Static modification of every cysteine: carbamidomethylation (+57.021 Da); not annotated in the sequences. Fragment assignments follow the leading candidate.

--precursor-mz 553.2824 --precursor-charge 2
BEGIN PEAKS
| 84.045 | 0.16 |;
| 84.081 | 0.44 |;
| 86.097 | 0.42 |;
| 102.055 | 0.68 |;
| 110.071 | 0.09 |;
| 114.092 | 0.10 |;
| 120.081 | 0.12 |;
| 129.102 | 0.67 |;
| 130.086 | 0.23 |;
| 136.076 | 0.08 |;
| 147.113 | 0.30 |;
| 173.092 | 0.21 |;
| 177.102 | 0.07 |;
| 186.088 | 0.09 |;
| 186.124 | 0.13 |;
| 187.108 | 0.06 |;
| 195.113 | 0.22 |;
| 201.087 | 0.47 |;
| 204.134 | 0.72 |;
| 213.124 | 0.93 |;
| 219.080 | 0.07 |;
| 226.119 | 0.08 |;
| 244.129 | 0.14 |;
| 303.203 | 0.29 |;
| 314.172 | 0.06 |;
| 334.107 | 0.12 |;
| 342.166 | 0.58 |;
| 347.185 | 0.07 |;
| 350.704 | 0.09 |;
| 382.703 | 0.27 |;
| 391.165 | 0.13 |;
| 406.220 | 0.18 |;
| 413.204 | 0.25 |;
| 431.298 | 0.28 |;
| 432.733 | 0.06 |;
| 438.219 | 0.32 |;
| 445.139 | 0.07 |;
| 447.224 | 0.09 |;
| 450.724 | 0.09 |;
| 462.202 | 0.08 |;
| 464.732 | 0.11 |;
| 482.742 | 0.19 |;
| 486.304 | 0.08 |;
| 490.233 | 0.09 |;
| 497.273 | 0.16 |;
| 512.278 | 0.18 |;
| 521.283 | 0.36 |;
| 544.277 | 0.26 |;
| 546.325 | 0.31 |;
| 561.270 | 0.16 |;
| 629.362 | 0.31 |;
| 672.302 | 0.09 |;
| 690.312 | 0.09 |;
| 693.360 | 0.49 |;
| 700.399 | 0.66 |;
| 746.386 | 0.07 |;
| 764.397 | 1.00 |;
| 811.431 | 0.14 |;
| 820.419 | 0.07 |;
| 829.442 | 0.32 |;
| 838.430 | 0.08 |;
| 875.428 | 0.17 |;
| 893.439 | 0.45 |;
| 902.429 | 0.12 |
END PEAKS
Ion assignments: none
Rank 1: no reliable match

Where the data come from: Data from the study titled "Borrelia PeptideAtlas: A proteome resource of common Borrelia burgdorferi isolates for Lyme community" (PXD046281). The material is from Borreliella burgdorferi. Recorded for this sample: run type: fraction series; strain: B31-5A4; extract: total proteome, high pH reversed-phase fractionation; fraction: fraction 11.